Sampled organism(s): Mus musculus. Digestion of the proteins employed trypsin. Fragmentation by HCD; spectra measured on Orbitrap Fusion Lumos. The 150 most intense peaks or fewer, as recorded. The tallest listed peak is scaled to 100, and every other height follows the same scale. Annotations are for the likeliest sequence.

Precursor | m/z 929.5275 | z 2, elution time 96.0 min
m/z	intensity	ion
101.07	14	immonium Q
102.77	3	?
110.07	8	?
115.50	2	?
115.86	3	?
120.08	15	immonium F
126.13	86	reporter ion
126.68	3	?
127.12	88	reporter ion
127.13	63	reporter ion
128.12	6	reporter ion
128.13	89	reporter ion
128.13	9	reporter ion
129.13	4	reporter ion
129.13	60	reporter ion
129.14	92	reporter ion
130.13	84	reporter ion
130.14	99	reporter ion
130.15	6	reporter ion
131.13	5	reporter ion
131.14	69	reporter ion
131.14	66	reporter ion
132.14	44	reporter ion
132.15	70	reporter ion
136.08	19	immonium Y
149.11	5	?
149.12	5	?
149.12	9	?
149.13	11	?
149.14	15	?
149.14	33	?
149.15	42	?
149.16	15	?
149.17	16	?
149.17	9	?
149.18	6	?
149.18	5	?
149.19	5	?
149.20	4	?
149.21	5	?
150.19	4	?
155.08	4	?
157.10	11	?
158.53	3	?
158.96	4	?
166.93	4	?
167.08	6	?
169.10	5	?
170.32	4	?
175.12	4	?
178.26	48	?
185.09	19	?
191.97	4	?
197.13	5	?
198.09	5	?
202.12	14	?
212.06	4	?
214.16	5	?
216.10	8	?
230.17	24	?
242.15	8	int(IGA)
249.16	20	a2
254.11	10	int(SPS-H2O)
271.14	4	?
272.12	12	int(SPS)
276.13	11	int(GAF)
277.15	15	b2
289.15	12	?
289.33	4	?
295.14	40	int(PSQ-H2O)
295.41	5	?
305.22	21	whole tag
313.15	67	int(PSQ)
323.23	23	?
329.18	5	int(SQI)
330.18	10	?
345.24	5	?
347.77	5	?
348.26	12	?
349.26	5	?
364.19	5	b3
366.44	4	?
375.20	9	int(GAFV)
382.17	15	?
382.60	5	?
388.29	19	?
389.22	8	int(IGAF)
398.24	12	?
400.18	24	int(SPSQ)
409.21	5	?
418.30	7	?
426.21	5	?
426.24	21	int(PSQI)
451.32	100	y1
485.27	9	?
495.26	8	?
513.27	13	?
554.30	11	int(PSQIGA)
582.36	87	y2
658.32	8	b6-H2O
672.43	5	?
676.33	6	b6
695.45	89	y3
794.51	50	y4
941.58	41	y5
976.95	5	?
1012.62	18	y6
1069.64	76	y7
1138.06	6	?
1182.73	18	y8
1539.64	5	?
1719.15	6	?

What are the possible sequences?
LYSPSQIGAFVLMK[TMTpro], 99%

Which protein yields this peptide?
Stress-70 protein, mitochondrial (Hspa9, P38647), residues 160 to 173.

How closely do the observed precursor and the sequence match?
The m/z calculates to 929.5270, so the error is +0.5 ppm.